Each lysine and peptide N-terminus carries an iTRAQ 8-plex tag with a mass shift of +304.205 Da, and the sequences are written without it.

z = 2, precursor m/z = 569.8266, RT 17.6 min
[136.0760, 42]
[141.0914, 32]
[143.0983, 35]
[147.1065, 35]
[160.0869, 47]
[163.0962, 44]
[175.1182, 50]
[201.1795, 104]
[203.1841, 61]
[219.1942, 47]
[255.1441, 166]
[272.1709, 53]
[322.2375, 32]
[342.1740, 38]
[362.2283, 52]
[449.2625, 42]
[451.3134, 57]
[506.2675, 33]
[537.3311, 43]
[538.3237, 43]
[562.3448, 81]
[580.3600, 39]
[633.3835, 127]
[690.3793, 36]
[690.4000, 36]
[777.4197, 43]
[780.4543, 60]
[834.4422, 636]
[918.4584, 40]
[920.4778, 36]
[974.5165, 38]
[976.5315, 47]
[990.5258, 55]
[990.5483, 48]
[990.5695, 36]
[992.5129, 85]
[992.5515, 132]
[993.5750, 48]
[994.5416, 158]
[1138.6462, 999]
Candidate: GSLAFSPR
Chance of being right: 99%
PTMs: only the fixed ones
Monoisotopic mass: 1137.6449 Da
Cleavages seen: 7 of 7
Protein match: Large ribosomal subunit protein uL3 (rpl3, A0A097QTG5)
Species: Thermococcus eurythermalis
Annotated peaks: y1 = 175.1182 | y2 = 272.1709 | y4 = 506.2675 | y6 = 690.4000 | y7 = 777.4197 | b1 = 362.2283 | b2 = 449.2625 | b3 = 562.3448 | b4 = 633.3835 | b5 = 780.4543 | y2-NH3 = 255.1441 | y3-NH3 = 342.1740 | p = 1138.6462

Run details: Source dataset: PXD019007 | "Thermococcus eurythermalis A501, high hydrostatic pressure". Sample organism: Thermococcus eurythermalis. Sample details: strain: A501; material: cells; medium: Thermococcales rich medium; genome: CP008887-CP008888. The protein sample was treated with trypsin for digestion. Data acquired on TripleTOF 5600.